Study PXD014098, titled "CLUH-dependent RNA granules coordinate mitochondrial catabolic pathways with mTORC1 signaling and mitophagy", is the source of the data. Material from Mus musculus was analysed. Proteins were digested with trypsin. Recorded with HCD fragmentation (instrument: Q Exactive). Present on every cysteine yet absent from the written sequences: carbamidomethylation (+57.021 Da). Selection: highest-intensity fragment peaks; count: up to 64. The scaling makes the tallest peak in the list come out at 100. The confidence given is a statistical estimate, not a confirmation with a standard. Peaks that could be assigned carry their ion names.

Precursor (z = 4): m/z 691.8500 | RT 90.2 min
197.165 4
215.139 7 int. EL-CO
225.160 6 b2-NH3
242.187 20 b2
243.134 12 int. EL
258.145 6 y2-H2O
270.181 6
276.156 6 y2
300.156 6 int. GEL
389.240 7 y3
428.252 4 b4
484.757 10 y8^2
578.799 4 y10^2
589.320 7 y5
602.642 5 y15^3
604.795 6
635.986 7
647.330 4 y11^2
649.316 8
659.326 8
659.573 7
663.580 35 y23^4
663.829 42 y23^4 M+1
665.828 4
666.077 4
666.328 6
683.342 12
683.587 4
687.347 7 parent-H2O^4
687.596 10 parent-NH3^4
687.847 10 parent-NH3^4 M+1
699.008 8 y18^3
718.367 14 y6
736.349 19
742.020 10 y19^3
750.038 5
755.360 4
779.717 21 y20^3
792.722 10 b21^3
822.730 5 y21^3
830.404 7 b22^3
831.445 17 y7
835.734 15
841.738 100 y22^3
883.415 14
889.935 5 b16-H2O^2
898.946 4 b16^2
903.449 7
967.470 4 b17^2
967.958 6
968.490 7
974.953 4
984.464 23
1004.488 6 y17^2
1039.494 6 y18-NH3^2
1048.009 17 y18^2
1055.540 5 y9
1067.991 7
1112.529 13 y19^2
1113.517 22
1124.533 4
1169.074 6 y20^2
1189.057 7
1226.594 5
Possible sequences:
* LKGELESSDQVREHTSHLEAELEK | 99%
Mods: none
Molecular formula: C116H190N34O44
Theoretical neutral mass: 2763.3675 Da
Mass error: +1.2 ppm
Share of listed intensity explained: 67%
Likely also present: GVLETFSGTETNK, 2+, precursor 691.84. Ions: b3 270.181, y6 649.316, y7 736.349, y8 883.415, y9 984.464, y11 1226.594